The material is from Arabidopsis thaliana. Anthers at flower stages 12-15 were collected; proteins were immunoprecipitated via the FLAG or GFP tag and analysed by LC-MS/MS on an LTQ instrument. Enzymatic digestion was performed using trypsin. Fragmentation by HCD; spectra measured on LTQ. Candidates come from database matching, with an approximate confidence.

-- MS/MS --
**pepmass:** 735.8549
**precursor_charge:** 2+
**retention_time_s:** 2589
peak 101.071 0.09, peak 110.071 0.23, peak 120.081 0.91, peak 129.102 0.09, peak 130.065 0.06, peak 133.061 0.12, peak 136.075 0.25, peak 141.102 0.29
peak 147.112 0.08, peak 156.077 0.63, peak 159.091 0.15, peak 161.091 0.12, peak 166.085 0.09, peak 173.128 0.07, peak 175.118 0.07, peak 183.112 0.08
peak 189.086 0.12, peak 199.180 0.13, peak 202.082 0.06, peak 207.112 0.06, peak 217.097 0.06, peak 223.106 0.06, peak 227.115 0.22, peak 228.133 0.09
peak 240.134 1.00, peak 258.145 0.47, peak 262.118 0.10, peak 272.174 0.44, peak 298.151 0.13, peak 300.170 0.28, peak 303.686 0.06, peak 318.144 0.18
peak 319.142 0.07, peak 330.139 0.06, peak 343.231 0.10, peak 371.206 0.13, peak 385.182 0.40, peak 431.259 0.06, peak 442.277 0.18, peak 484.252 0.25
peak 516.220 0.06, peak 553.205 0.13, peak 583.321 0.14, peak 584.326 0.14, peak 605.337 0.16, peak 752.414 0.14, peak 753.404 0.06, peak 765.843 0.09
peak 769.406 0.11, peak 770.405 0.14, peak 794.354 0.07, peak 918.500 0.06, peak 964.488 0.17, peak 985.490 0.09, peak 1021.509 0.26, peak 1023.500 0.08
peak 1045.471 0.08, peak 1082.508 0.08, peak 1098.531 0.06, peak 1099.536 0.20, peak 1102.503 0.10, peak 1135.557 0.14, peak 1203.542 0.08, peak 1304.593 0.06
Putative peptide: TSFNGPDFYGLPR
Posterior probability: 99%
Lower-ranked matches: none in contention
Molecular formula: C68H95N17O20 | Theoretical neutral mass: 1469.6939 Da | Precursor error: +0.9 ppm | Matched intensity: 30% | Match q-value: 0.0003 | Protein match: Dihydroorotase, mitochondrial (PYR4, O04904) | Stretches of unproven order: T1-S2, P6-D7, G10-L11
Matched peaks: y1 (175.118) | y2 (272.174) | y4 (442.277) | y5 (605.337) | y6 (752.414) | y8 (964.488) | y9 (1021.509) | y10 (1135.557) | b2 (189.086) | b3-H2O (318.144) | a2 (161.091) | int. FNG (319.142) | immonium F (120.081) | immonium Y (136.075)